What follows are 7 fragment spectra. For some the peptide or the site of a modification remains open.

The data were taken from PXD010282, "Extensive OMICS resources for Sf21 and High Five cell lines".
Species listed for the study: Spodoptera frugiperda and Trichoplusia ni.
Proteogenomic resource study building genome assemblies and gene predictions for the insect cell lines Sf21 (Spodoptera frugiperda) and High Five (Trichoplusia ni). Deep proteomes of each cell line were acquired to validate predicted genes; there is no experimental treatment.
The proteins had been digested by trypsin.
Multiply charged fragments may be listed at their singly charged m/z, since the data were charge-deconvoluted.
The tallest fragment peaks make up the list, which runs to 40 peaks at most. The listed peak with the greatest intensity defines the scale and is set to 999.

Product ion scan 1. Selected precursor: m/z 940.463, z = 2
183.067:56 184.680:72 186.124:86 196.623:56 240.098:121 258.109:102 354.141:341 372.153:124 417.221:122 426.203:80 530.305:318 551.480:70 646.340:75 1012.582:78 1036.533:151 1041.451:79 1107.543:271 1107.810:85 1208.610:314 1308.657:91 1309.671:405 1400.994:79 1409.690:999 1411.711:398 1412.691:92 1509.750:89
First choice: EQNVTTTANYIDIGGQR, fairly high
Calculated monoisotopic mass: 1878.9072 Da
Explained peaks: [(240.098, "b_2-H2O"), (258.109, "b_2"), (354.141, "b_3-H2O"), (372.153, "b_3"), (417.221, "y_4"), (530.305, "y_5"), (1308.657, "y_12")]

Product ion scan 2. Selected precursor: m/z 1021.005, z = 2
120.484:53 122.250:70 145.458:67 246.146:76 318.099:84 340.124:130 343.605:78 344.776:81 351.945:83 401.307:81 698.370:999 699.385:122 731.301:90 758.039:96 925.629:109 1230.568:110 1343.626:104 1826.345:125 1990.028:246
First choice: SHDMFLSNQGLLPPIDEK, low
Explained peaks: [(340.124, "b_3"), (698.370, "y_6"), (1230.568, "b_11"), (1343.626, "b_12")]

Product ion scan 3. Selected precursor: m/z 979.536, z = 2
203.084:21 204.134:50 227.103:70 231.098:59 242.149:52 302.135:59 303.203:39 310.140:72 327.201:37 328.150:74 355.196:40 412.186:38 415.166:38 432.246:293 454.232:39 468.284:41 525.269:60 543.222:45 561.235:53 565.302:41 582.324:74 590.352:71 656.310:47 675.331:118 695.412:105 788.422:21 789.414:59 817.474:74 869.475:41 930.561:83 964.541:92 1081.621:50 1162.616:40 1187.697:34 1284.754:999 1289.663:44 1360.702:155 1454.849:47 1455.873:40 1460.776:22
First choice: AMTEAGLPGSIINISSIVGK, high
Calculated monoisotopic mass: 1957.0554 Da
Protein: (3R)-3-hydroxyacyl-CoA dehydrogenase (LOC113494539, A0A7E5VKA9)
Residues: 136-155
Explained peaks: [(203.084, "b_2"), (204.134, "y_2"), (231.098, "int(TE)"), (242.149, "int(AGL)"), (302.135, "int(TEA)"), (303.203, "y_3"), (355.196, "int(LPGS)"), (415.166, "b_4-H2O"), (468.284, "int(PGSII)"), (543.222, "b_6-H2O"), (561.235, "b_6"), (582.324, "int(PGSIIN)"), (590.352, "y_6"), (656.310, "b_7-H2O"), (817.474, "y_8"), (869.475, "y_18-H2O++"), (930.561, "y_9"), (1187.697, "y_12"), (1284.754, "y_13"), (1454.849, "y_15")]

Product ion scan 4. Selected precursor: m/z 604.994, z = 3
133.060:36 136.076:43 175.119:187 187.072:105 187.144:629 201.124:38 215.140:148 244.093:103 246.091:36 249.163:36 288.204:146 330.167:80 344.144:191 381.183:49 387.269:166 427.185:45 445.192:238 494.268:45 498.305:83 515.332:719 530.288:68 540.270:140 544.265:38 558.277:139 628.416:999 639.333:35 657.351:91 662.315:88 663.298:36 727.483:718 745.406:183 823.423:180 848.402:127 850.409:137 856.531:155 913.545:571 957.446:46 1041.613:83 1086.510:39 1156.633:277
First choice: TIDDIVDQGEVIQVLR, high
Calculated monoisotopic mass: 1811.9629 Da
Explained peaks: [(175.119, "y_1"), (187.072, "int(GE)"), (187.144, "a_2"), (215.140, "b_2"), (244.093, "int(DQ)"), (288.204, "y_2"), (330.167, "b_3"), (344.144, "int(IDD)"), (387.269, "y_3"), (427.185, "b_4-H2O"), (445.192, "b_4"), (498.305, "y_4-NH3"), (515.332, "y_4"), (540.270, "b_5-H2O"), (558.277, "b_5"), (628.416, "y_5"), (639.333, "b_6-H2O"), (657.351, "b_6"), (727.483, "y_6"), (856.531, "y_7"), (913.545, "y_8"), (957.446, "b_9"), (1041.613, "y_9"), (1086.510, "b_10"), (1156.633, "y_10")]

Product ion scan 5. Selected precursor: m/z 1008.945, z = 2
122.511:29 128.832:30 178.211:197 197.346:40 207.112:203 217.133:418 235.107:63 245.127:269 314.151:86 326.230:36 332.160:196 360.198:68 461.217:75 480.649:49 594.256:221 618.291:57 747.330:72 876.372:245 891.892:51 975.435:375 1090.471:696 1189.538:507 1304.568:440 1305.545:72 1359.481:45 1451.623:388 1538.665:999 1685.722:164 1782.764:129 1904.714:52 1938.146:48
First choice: SFPFSFDVDVEEEEQGR, high
Calculated monoisotopic mass: 2015.8749 Da
Protein: AMP deaminase (LOC113504794, A0A7E5WQX0)
Residues: 11-27
Explained peaks: [(207.112, "a_2"), (217.133, "int(FP-CO)"), (235.107, "b_2"), (245.127, "int(FP)"), (314.151, "b_3-H2O"), (332.160, "b_3"), (360.198, "y_3"), (461.217, "b_4-H2O"), (594.256, "int(PFSFD)"), (618.291, "y_5"), (747.330, "y_6"), (876.372, "y_7"), (891.892, "y_15++"), (975.435, "y_8"), (1090.471, "y_9"), (1189.538, "y_10"), (1304.568, "y_11"), (1451.623, "y_12"), (1538.665, "y_13"), (1685.722, "y_14"), (1782.764, "y_15")]

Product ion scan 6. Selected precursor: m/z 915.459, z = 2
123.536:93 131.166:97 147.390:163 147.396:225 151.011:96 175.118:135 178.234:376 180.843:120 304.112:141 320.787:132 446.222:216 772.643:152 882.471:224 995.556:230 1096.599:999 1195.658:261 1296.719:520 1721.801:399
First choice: SDTTETVTITHVVSPDK, fairly high
Calculated monoisotopic mass: 1828.9054 Da
Protein: Uncharacterized protein LOC113496502 (LOC113496502, A0A7E5VT69)
Residues: 723-739
Explained peaks: [(304.112, "b_3"), (446.222, "y_4"), (882.471, "y_8"), (995.556, "y_9"), (1096.599, "y_10"), (1195.658, "y_11"), (1296.719, "y_12")]

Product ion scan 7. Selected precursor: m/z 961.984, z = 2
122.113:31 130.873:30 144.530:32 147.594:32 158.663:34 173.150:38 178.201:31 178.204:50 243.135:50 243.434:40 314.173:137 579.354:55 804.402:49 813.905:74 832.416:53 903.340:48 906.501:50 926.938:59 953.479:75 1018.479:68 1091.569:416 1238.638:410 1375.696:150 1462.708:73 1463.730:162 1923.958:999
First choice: SPIYSHFGESITGASTIR, fairly high
Calculated monoisotopic mass: 1921.9534 Da
Explained peaks: [(953.479, "parent-NH3++"), (1091.569, "y_11"), (1238.638, "y_12"), (1375.696, "y_13")]